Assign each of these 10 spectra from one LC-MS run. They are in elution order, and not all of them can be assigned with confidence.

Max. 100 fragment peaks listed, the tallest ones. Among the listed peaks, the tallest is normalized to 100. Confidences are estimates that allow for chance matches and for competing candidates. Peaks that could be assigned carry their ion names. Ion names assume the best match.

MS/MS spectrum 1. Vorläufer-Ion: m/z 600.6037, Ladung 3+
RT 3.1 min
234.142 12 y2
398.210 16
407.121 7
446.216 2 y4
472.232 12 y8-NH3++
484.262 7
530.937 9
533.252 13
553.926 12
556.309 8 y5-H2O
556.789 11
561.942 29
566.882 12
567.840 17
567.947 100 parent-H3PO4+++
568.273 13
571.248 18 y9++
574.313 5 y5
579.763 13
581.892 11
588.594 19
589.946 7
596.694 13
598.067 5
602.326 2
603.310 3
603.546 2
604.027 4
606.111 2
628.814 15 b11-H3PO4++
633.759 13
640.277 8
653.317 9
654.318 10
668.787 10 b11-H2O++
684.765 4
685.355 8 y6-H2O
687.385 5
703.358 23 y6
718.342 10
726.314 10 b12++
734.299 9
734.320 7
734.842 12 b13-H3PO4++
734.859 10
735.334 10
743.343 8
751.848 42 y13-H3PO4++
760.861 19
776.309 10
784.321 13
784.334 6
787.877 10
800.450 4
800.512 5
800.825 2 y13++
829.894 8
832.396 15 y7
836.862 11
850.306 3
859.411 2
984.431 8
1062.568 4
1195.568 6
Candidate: AKSEENT[Phospho]KEEKPDSK - 65%; else AKS[Phospho]EENTKEEKPDSK - 35%
Positional isomers that this scan does not fully resolve.

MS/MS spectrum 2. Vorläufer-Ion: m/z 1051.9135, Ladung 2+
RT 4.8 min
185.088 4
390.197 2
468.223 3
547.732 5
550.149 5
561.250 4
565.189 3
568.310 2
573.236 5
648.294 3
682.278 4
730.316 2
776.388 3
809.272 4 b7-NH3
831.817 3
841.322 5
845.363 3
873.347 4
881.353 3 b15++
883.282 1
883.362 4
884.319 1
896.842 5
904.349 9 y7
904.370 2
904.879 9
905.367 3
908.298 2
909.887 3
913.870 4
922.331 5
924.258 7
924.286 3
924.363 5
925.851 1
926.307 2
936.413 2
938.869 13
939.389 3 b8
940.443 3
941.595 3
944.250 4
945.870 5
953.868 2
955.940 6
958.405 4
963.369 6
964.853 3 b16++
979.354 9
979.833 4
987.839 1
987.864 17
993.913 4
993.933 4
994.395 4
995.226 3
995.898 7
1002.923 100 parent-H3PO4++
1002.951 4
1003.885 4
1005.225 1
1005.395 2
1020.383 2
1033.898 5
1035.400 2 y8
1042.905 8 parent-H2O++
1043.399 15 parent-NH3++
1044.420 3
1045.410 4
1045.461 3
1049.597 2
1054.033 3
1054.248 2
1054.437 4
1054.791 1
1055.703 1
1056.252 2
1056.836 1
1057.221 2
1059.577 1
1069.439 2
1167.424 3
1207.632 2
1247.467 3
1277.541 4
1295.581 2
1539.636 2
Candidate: RQS[Phospho]TEGSLEMETAFNS[Phospho]R - 35%; else RQSTEGS[Phospho]LEMETAFNS[Phospho]R - 30%; else RQST[Phospho]EGSLEMETAFNS[Phospho]R - 15%
Positional isomers that this scan does not fully resolve.

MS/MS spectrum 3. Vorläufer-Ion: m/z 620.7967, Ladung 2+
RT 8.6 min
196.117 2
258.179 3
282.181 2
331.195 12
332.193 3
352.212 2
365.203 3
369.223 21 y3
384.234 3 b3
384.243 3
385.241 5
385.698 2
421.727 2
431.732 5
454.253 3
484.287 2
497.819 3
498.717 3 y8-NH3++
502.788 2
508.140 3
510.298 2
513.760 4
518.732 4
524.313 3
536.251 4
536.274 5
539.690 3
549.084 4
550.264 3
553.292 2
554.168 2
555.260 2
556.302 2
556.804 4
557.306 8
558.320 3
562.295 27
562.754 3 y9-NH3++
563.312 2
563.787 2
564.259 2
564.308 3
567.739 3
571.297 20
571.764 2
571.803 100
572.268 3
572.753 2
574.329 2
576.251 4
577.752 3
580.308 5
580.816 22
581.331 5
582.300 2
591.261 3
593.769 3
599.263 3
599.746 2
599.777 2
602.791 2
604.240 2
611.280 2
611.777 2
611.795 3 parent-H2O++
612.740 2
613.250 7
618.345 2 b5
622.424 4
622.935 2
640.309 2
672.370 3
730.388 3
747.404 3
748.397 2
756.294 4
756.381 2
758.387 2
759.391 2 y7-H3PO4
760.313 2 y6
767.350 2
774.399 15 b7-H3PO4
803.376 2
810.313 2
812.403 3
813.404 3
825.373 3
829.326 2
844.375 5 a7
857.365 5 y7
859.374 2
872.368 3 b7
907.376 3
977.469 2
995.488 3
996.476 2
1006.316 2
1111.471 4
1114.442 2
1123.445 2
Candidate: VQRPHSS[Phospho]PPR - 80%; else VQRPHS[Phospho]SPPR - 10%
Positional isomers that this scan does not fully resolve.

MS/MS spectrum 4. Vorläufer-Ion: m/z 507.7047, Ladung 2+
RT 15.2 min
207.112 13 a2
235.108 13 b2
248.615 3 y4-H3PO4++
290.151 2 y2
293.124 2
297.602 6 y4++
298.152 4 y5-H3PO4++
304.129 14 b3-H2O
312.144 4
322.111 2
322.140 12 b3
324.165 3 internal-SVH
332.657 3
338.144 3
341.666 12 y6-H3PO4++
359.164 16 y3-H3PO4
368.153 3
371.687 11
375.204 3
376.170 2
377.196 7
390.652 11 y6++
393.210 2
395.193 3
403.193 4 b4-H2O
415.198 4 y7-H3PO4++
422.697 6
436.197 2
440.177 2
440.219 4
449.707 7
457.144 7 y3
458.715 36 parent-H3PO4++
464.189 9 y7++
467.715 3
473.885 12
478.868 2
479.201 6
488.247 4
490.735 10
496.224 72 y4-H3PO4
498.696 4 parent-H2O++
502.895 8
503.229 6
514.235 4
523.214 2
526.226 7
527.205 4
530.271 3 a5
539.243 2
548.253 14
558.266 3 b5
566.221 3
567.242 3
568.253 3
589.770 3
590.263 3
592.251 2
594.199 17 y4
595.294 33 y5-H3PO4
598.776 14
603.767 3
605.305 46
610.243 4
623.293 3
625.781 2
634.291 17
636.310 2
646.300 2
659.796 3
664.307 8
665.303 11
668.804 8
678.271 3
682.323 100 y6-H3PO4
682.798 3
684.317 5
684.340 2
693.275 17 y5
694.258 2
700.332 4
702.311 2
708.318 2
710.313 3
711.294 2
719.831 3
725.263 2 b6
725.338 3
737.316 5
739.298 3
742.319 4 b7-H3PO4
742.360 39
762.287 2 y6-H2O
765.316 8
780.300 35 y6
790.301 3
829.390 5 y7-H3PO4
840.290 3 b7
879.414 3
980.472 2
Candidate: SFSVHS[Phospho]DR - 99%
Modified residues: phosphorylation on S6; Precursor error: -1.9 ppm; Share of listed intensity explained: 55%; Cleavages seen: 7 of 7; Residues whose order the peaks leave open: none

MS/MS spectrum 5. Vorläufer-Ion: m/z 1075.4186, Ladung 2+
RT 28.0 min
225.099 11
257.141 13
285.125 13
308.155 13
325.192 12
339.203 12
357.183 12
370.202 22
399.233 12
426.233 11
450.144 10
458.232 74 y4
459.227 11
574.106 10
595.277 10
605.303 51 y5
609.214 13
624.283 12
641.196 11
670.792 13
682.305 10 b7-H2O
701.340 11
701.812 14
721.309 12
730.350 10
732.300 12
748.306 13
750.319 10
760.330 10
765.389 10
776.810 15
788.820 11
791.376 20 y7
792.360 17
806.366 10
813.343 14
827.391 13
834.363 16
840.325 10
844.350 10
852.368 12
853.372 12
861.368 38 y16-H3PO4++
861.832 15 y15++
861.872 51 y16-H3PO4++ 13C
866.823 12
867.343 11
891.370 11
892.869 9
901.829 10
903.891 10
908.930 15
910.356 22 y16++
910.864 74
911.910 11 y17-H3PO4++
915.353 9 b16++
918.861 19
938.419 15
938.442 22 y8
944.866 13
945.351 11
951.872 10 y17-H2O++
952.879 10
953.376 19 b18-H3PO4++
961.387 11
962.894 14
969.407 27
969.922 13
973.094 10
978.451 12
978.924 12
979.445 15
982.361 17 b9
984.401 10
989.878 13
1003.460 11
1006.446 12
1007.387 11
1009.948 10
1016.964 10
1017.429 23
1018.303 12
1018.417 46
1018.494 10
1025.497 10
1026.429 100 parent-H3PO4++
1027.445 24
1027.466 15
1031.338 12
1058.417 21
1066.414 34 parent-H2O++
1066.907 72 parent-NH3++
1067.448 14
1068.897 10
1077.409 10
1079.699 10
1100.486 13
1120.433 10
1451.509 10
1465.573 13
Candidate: DNTPSGKS[Phospho]DDDFADFHSSK - 70%; else DNTPS[Phospho]GKSDDDFADFHSSK - 25%
Positional isomers that this scan does not fully resolve.

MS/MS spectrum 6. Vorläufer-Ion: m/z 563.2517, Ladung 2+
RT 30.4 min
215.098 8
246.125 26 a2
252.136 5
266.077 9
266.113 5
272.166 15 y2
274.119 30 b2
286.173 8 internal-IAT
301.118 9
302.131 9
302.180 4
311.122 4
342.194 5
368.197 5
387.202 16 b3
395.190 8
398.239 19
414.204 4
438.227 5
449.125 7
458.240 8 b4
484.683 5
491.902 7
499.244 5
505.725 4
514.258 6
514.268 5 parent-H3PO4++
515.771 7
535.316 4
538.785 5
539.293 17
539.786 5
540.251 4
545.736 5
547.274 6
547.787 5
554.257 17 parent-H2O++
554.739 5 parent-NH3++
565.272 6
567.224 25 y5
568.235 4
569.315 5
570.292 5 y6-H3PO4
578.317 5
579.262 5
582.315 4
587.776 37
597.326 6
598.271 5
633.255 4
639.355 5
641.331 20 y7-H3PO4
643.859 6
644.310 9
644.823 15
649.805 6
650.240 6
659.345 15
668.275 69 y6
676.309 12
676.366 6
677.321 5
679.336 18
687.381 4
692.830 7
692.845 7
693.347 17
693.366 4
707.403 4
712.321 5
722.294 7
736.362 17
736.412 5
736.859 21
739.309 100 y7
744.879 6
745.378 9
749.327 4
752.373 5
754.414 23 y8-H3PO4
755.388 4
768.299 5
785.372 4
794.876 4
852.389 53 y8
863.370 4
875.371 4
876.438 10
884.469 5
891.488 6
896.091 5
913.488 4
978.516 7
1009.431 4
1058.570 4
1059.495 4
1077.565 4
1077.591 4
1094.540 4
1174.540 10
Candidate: C[Carbamidomethyl]LIATGGT[Phospho]PR - 90%
Modified residues: carbamidomethylation on C1 and phosphorylation on T8; Precursor error: -14.3 ppm; Share of listed intensity explained: 42%; Cleavages seen: 5 of 9; Residues whose order the peaks leave open: C1-L2, G6-T8, P9-R10

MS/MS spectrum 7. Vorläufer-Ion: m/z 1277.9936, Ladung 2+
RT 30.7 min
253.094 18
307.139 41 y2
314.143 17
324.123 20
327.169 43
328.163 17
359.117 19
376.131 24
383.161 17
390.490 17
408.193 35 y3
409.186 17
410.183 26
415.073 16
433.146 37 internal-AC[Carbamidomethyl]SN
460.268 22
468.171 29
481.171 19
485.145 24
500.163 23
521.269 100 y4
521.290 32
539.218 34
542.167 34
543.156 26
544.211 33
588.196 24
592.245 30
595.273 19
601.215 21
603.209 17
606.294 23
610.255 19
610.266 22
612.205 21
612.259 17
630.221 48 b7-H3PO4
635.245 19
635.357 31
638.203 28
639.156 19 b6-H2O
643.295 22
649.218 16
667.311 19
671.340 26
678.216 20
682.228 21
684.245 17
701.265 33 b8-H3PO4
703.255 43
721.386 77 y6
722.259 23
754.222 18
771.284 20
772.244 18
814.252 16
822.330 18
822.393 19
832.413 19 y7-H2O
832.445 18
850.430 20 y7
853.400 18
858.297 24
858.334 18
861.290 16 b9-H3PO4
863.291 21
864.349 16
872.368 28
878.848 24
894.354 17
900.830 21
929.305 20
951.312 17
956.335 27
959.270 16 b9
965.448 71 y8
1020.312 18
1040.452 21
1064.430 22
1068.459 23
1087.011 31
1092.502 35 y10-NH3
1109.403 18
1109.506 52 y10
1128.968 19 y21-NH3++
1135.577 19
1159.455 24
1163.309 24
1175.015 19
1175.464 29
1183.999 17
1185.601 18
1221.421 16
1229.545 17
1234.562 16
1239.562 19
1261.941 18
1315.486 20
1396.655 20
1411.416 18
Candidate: GGS[Phospho]C[Carbamidomethyl]SQAAC[Carbamidomethyl]SNSAQGSDESLITC[Carbamidomethyl]K - 50%; else GGSC[Carbamidomethyl]S[Phospho]QAAC[Carbamidomethyl]SNSAQGSDESLITC[Carbamidomethyl]K - 35%; else GGSC[Carbamidomethyl]SQAAC[Carbamidomethyl]SNS[Phospho]AQGSDESLITC[Carbamidomethyl]K - 5%
Positional isomers that this scan does not fully resolve.

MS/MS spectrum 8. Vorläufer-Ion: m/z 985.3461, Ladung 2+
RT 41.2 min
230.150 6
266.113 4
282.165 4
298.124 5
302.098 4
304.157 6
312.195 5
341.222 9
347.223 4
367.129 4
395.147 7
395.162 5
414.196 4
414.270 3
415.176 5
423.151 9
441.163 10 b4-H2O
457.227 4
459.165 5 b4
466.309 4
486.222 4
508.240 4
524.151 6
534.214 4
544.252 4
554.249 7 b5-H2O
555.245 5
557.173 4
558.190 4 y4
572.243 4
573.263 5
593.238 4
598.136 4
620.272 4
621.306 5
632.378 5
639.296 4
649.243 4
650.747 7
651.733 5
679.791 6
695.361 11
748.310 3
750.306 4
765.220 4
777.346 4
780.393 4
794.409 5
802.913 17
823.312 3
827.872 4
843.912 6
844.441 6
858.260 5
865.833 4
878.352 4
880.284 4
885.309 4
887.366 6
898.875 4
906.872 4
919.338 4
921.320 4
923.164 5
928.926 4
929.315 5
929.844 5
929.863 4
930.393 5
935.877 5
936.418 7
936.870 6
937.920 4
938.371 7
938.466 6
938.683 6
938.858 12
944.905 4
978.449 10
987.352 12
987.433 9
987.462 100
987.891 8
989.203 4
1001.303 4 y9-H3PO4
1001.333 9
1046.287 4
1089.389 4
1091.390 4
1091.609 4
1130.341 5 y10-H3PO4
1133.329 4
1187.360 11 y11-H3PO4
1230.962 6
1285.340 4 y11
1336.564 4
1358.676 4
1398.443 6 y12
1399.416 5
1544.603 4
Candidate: EVDDILGEGS[Phospho]DDSDS[Phospho]EK - 40%; else EVDDILGEGSDDS[Phospho]DS[Phospho]EK - 30%; else EVDDILGEGS[Phospho]DDS[Phospho]DSEK - 20%
Positional isomers that this scan does not fully resolve.

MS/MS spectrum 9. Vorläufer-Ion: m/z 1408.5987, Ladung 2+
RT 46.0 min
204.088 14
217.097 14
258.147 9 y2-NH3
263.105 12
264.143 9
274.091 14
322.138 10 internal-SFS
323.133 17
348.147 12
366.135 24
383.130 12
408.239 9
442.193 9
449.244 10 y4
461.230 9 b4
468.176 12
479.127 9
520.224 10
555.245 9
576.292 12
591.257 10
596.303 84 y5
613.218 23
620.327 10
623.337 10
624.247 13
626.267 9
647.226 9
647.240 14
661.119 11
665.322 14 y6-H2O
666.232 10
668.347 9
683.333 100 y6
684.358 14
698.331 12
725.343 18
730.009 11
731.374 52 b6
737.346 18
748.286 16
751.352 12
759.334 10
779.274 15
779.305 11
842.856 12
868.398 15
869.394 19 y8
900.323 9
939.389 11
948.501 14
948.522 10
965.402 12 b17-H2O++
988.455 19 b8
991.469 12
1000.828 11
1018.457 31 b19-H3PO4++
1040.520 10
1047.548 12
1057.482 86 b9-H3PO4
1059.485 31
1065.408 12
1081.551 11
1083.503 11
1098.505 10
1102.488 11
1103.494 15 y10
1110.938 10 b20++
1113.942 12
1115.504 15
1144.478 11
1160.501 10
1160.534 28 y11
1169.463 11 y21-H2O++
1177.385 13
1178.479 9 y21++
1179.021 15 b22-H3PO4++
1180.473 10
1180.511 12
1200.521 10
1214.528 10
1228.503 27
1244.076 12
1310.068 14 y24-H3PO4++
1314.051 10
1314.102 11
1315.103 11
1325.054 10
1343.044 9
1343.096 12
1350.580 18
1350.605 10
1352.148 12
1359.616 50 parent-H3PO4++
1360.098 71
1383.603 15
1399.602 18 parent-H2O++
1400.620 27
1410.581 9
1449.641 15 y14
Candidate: VFDVNRPC[Carbamidomethyl]S[Phospho]PDSTTGSFADSFSSQK - 98%
Modified residues: carbamidomethylation on C8 and phosphorylation on S9; Precursor error: +1.1 ppm; Share of listed intensity explained: 38%; Cleavages seen: 10 of 24; Residues whose order the peaks leave open: V1-V4, N5-R6, P7-C8, S9-D11, S12-T14, S16-F17, A18-D19, S22-K25

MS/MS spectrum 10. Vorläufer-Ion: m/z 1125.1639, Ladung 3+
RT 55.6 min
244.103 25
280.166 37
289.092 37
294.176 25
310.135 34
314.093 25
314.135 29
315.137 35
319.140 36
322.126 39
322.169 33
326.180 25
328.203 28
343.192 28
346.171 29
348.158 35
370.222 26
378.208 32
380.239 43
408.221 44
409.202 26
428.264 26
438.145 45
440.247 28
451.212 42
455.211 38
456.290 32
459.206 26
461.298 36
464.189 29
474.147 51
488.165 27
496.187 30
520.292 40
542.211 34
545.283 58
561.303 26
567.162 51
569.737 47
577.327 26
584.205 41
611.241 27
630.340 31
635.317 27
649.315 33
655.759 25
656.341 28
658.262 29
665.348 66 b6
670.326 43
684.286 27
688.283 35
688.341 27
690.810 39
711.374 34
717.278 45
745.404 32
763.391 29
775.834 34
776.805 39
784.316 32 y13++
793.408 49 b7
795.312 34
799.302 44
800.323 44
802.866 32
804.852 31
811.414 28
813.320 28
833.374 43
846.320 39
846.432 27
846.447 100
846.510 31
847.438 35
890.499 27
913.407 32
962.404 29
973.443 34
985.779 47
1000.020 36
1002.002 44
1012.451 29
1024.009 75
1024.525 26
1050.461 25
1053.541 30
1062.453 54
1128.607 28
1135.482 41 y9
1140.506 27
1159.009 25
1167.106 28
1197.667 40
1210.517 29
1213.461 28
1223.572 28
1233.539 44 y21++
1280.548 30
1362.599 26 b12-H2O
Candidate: EPLPVEQDDDIEVIVDETSDHTEETS[Phospho]PVR - 45%; else EPLPVEQDDDIEVIVDETSDHTEET[Phospho]SPVR - 10%
Positional isomers that this scan does not fully resolve.

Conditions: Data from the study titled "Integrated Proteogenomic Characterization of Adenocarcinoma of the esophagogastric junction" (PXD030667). The sample was prepared from Homo sapiens. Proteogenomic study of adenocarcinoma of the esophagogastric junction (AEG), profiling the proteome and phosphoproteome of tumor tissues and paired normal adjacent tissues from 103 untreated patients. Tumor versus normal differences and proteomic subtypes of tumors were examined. Cleavage enzyme: trypsin. Acquisition was done on autoflex.